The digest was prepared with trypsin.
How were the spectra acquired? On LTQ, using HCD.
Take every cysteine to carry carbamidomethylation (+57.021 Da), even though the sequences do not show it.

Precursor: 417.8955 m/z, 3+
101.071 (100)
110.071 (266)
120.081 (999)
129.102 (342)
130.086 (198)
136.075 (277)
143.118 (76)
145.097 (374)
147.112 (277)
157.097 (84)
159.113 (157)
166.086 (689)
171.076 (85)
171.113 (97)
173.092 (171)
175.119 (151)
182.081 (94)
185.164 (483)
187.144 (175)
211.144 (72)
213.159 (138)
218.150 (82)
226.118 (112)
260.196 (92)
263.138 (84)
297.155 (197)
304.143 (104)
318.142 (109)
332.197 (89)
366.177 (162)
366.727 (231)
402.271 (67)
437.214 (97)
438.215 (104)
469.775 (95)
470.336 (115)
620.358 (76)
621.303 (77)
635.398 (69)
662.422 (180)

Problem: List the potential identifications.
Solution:
* PSEPSHFPLLK	0.99

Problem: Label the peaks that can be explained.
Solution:
110.071  immonium H
120.081  immonium F
129.102  y1-H2O
130.086  y1-NH3
147.112  y1
157.097  a2
187.144  y3(2+)
260.196  y2
318.142  b6(2+)
469.775  y8(2+)
470.336  y4